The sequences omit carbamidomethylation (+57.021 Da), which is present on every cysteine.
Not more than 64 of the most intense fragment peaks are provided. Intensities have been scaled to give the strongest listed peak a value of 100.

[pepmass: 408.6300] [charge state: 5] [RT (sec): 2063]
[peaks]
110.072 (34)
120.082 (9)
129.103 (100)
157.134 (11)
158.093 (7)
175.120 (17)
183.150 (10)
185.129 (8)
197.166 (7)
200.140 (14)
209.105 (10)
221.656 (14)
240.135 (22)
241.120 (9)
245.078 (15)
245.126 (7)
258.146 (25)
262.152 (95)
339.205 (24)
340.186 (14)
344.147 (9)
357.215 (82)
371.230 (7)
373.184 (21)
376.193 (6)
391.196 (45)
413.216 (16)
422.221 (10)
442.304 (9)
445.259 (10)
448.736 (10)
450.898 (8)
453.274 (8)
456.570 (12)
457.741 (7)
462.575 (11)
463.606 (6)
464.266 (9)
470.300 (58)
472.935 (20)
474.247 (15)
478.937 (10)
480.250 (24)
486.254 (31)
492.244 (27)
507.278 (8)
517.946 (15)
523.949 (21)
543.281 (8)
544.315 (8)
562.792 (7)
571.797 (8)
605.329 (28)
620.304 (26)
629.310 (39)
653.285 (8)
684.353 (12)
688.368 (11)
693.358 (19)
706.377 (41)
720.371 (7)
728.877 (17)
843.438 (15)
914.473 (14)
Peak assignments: 110.07 H immonium | 157.13 internal IA-CO | 158.09 y(1)-NH3 | 175.12 y(1) | 185.13 internal IA | 200.14 internal AK | 209.11 internal AH | 240.14 b(2)-H2O | 241.12 b(2)-NH3 | 245.08 internal DE | 245.13 y(2)-NH3 | 258.15 b(2) | 262.15 y(2) | 339.21 b(3)-H2O | 340.19 b(3)-NH3 | 344.15 internal DEV | 357.22 b(3) | 373.18 y(3)-H2O | 391.20 y(3) | 413.22 y(7)-H2O^2 | 422.22 y(7)^2 | 442.30 a(4) | 445.26 b(12)^3 | 448.74 y(8)-H2O^2 | 453.27 b(4)-NH3 | 457.74 y(8)^2 | 462.58 y(12)^3 | 470.30 b(4) | 478.94 b(13)^3 | 486.25 y(13)^3 | 492.24 y(4) | 507.28 y(9)^2 | 523.95 y(14)^3 | 562.79 y(10)-H2O^2 | 571.80 y(10)^2 | 605.33 y(5) | 620.30 y(11)-H2O^2 | 629.31 y(11)^2 | 684.35 y(12)-H2O^2 | 688.37 y(6)-H2O | 693.36 y(12)^2 | 706.38 y(6) | 720.37 y(13)-NH3^2 | 728.88 y(13)^2 | 843.44 y(7) | 914.47 y(8)
Candidate sequences:
#1 KEVIIAKDEVAHTLTESR (near certain, 99%)
Modified residues: none; Calculated monoisotopic mass: 2038.1059 Da; Intensity explained: 77%; Precursor neutral mass: 2038.114 Da; Residues the ladder does not order: K1-E2

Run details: The sample analysed here came from Homo sapiens. The sample was digested using trypsin. The peptide ions were fragmented by HCD.